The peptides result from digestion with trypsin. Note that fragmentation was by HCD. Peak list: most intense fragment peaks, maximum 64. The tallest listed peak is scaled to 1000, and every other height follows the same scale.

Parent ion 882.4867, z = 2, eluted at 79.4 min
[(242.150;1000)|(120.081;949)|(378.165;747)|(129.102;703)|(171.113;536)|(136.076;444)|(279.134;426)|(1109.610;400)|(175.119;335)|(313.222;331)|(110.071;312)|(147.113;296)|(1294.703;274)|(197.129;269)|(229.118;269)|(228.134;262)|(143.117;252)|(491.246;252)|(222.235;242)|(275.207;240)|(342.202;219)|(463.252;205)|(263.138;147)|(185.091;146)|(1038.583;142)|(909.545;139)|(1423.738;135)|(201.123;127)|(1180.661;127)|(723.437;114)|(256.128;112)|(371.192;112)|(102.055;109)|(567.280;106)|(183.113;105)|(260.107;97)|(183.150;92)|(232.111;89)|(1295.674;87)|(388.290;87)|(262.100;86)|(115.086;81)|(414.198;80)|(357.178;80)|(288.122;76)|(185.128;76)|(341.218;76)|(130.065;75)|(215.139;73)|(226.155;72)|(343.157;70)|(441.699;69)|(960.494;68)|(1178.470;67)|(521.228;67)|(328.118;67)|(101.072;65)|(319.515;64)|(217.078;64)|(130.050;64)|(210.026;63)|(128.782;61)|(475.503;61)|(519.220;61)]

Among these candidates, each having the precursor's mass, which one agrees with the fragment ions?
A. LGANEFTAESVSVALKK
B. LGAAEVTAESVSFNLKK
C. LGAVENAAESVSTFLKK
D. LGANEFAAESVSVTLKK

Answer: C
Match counts for b and y ions: 5 for A, 5 for B, 13 for C and 5 for D.

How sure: 0.90
Marked peaks:
  147.113 y1 +K
  275.207 y2 +K
  388.290 y3 +L
  723.437 y6 +STF
  909.545 y8 +SV
  1038.583 y9 +E
  1109.610 y10 +A
  1180.661 y11 +A
  1294.703 y12 +N
  1423.738 y13 +E
  171.113 b2 +LG
  242.150 b3 +A
  341.218 b4 +V
  129.102 y1-H2O
  567.280 b6-NH3
  143.117 a2
  313.222 a4
  228.134 GAV internal
  357.178 GAVE internal
  414.198 AVEN internal
  102.055 imm. E
  120.081 imm. F